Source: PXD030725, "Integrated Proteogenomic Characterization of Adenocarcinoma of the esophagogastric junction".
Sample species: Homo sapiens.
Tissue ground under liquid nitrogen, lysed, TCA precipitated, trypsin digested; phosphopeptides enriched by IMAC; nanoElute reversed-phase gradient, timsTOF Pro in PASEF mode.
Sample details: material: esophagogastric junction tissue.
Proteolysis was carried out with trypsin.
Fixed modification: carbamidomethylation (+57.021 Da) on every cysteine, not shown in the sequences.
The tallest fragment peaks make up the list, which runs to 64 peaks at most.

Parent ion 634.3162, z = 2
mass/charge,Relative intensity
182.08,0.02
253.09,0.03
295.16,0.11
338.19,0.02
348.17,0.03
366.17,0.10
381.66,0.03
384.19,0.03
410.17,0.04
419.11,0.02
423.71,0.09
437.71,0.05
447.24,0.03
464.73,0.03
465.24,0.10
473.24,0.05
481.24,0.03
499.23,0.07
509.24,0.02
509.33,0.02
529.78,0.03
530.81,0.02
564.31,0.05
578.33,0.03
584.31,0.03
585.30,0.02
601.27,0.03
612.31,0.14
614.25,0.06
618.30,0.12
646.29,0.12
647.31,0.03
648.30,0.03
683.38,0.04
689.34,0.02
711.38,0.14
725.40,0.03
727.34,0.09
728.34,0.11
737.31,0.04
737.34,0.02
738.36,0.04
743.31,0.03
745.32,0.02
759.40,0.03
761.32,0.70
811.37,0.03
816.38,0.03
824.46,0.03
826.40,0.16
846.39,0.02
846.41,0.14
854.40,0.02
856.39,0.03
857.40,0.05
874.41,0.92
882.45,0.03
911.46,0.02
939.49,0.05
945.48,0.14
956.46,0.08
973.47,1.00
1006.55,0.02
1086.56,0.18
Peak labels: 295.16 is y2 +LY; 759.40 is y6; 410.17 is b3 +FDF; 509.24 is b4 +V; 646.29 is b5 +H; 761.32 is b6 +D; 874.41 is b7 +L; 437.71 is b7 2+; 973.47 is b8 +V; 1086.56 is b9 +L; 743.31 is b6-H2O; 856.39 is b7-H2O; 481.24 is a4; 618.30 is a5; 846.41 is a7; 945.48 is a8; 253.09 is internal-HD; 366.17 is internal-HDL; 465.24 is internal-VHDL; 499.23 is internal-DFVH
What it could be:
* FDFVHDLVLY [very high]
Calculated mass: 1266.6285 Da | Mass error: -8.4 ppm | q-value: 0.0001 | From protein: Clathrin heavy chain 1 (CLTC, Q00610) | Residues: 781-790 | Peptide ends: one end was not made by the enzyme | Residues whose order the peaks leave open: F1-F3